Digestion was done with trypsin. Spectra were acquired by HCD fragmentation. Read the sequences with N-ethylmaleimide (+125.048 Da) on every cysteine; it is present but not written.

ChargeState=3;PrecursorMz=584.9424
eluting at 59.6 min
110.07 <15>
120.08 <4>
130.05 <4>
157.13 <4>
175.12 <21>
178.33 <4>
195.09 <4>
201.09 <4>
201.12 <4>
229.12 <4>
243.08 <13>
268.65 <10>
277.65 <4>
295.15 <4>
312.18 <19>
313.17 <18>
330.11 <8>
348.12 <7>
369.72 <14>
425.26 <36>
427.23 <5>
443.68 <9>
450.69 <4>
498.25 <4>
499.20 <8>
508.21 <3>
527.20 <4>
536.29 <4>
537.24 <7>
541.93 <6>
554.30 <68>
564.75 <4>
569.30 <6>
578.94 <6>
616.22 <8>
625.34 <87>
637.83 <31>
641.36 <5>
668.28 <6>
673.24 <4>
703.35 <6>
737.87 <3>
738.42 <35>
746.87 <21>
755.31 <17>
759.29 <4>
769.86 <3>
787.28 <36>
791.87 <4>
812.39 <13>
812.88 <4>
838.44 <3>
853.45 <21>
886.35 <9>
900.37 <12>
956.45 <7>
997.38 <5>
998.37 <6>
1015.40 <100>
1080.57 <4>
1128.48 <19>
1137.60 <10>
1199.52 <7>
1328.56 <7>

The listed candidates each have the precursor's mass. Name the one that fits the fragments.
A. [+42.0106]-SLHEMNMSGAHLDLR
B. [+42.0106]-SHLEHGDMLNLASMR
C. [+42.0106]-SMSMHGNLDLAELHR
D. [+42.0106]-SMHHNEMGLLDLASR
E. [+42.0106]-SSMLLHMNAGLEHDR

C, i.e. [+42.0106]-SMSMHGNLDLAELHR.

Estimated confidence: 99%
Assignments:
- y1, 175.12
- y2, 312.18
- y3, 425.26
- y4, 554.30
- y4++, 277.65
- y5, 625.34
- y5++, 313.17
- y6, 738.42
- y6++, 369.72
- y7, 853.45
- y7++, 427.23
- y9, 1080.57
- y10, 1137.60
- y10++, 569.30
- y11++, 637.83
- y12++, 703.35
- y13++, 746.87
- y13+++, 498.25
- y14++, 812.39
- y14+++, 541.93
- b1, 130.05
- b3, 348.12
- b5, 616.22
- b6, 673.24
- b7, 787.28
- b8, 900.37
- b8++, 450.69
- b9, 1015.40
- b9++, 508.21
- b10, 1128.48
- b10++, 564.75
- b11, 1199.52
- b12, 1328.56
- y2-NH3, 295.15
- y4-H2O, 536.29
- y4-H2O++, 268.65
- y13-H2O++, 737.87
- b2-H2O, 243.08
- b3-H2O, 330.11
- b9-H2O, 997.38
- b9-NH3, 998.37
- b9-H2O++, 499.20
- a7, 759.29
- precursor-H2O+++, 578.94
- int HG, 195.09
- int AE, 201.09
- int LD-CO, 201.12
- int LD, 229.12
- imm. H, 110.07